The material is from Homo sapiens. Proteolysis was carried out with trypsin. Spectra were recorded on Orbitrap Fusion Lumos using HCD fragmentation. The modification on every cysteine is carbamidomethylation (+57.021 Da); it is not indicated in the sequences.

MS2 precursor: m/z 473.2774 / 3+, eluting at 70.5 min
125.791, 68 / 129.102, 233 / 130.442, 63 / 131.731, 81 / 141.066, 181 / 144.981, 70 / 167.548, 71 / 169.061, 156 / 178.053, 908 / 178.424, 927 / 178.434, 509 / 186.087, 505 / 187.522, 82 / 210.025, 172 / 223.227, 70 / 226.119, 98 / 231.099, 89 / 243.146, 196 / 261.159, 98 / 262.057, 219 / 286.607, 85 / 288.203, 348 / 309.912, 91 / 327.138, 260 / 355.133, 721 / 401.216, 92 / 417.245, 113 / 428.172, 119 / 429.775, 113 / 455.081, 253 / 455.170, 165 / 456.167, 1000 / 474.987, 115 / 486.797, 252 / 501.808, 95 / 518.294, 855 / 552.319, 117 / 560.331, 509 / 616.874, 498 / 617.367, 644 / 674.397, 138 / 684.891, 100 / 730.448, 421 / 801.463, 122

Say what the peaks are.
y2: 288.203
y3: 417.245
y4: 518.294
y5: 617.367
y6: 730.448
y7(2+): 429.775
y8(2+): 486.797
y9(2+): 560.331
y10(2+): 616.874
b2: 186.087
b7: 801.463
b2-NH3: 169.061

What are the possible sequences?
ANLFNKLVTELR
Confidence: firm, 99%
Also possible: none in contention

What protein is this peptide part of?
Apolipoprotein B-100 (APOB, P04114), residues 345 to 356.